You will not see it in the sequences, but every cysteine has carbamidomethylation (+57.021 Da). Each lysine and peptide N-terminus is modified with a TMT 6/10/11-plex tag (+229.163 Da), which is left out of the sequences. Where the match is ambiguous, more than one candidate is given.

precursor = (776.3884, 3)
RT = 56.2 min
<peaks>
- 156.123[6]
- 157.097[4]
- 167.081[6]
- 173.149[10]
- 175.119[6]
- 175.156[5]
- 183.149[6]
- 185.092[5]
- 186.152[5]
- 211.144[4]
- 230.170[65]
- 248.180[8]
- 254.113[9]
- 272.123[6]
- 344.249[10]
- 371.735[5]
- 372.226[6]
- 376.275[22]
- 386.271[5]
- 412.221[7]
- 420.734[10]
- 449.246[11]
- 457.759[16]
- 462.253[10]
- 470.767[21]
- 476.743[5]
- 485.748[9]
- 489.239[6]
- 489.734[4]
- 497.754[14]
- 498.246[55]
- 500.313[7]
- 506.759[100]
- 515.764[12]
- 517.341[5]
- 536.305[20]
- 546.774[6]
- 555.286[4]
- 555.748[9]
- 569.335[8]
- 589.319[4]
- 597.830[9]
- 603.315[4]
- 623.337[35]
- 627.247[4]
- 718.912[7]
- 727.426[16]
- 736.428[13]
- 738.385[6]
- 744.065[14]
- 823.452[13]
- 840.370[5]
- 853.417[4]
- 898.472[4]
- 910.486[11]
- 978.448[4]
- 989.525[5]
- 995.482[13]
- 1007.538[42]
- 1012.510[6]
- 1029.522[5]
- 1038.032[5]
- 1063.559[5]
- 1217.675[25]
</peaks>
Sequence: RNS[Phospho]RDGDPLPSSLSCK 0.99
Mods: phosphorylation on S3
Chemical formula: C87[13C]8H162N27[15N]2O34PS
Mass error: -3.1 ppm
Bond coverage: 10 of 15
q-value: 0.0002
Protein match: Diphosphomevalonate decarboxylase (MVD, P53602)
Position in protein: 94-109
Peaks accounted for:
<peaks>
- 156.123[6] (?)
- 157.097[4] (internal PS-CO)
- 167.081[6] (internal PS-H2O)
- 173.149[10] (?)
- 175.119[6] (?)
- 175.156[5] (?)
- 183.149[6] (internal PL-CO)
- 185.092[5] (internal PS)
- 186.152[5] (?)
- 211.144[4] (internal PL)
- 230.170[65] (cleaved tag)
- 248.180[8] (?)
- 254.113[9] (internal PSS-H2O)
- 272.123[6] (internal PSS)
- 344.249[10] (?)
- 371.735[5] (?)
- 372.226[6] (?)
- 376.275[22] (y1)
- 386.271[5] (b1)
- 412.221[7] (?)
- 420.734[10] (b5-H3PO4^2+)
- 449.246[11] (b6-H3PO4^2+)
- 457.759[16] (?)
- 462.253[10] (?)
- 470.767[21] (?)
- 476.743[5] (?)
- 485.748[9] (?)
- 489.239[6] (?)
- 489.734[4] (?)
- 497.754[14] (?)
- 498.246[55] (?)
- 500.313[7] (b2)
- 506.759[100] (b7-H3PO4^2+)
- 515.764[12] (?)
- 517.341[5] (?)
- 536.305[20] (y2)
- 546.774[6] (?)
- 555.286[4] (b8-H3PO4^2+)
- 555.748[9] (b7^2+)
- 569.335[8] (b3-H3PO4)
- 589.319[4] (?)
- 597.830[9] (?)
- 603.315[4] (?)
- 623.337[35] (y3)
- 627.247[4] (?)
- 718.912[7] (?)
- 727.426[16] (?)
- 736.428[13] (y4)
- 738.385[6] (?)
- 744.065[14] (?)
- 823.452[13] (y5)
- 840.370[5] (?)
- 853.417[4] (?)
- 898.472[4] (?)
- 910.486[11] (y6)
- 978.448[4] (?)
- 989.525[5] (y7-H2O)
- 995.482[13] (?)
- 1007.538[42] (y7)
- 1012.510[6] (b7-H3PO4)
- 1029.522[5] (?)
- 1038.032[5] (?)
- 1063.559[5] (?)
- 1217.675[25] (y9)
</peaks>

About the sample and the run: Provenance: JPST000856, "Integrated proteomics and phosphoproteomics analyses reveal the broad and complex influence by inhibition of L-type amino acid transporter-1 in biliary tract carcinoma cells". Sample source (organism): Homo sapiens. Recorded for this sample: strain: HuCCT1; material: biliary tract cancer cells; extract: IMAC phosphopeptide enrichment. Proteins were digested with trypsin. Acquisition instrument: Q Exactive.